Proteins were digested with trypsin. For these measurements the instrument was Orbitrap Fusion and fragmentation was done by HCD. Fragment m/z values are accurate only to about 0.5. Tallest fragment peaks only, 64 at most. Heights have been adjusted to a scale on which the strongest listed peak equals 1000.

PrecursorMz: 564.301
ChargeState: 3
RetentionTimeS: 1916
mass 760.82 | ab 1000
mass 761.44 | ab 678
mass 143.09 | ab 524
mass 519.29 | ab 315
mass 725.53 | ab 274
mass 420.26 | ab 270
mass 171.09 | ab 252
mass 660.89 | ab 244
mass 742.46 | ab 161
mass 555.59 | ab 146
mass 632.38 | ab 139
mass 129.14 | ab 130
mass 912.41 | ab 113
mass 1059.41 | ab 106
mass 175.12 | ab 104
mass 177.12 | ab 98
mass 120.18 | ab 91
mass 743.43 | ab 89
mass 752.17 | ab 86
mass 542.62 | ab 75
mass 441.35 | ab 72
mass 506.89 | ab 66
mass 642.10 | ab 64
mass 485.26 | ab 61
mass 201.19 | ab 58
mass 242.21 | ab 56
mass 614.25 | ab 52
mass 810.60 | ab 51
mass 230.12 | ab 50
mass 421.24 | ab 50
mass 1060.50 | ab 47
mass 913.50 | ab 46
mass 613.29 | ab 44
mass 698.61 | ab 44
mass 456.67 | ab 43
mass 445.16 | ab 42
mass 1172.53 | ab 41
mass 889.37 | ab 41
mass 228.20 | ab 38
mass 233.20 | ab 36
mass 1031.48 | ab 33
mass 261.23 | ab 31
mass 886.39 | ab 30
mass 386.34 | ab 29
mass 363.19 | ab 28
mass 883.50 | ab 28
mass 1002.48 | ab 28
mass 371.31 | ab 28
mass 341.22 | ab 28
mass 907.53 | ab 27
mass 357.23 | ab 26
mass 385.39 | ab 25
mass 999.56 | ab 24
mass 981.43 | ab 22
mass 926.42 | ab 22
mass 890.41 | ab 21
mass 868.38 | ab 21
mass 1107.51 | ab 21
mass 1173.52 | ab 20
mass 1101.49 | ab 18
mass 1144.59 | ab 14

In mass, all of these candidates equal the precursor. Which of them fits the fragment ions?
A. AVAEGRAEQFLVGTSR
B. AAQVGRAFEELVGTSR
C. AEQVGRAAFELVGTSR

Candidate A. Count of matched b and y ions: 18 for A, 12 for B and 11 for C.

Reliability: 99%
Ions assigned:
mz,ion
120.18,immonium F
143.09,a2
171.09,b2
175.12,y1
242.21,b3
363.19,y3
371.31,b4
420.26,y4
421.24,y4 isotope
456.67,b9 2+
519.29,y5
632.38,y6
660.89,y12 2+
725.53,y13 2+
752.17,y14-H2O 2+
760.82,y14 2+
810.60,y15 2+
907.53,y8
912.41,b9
913.50,b9 isotope
1059.41,b10
1060.50,b10 isotope
1107.51,y10
1172.53,b11
1173.52,b11 isotope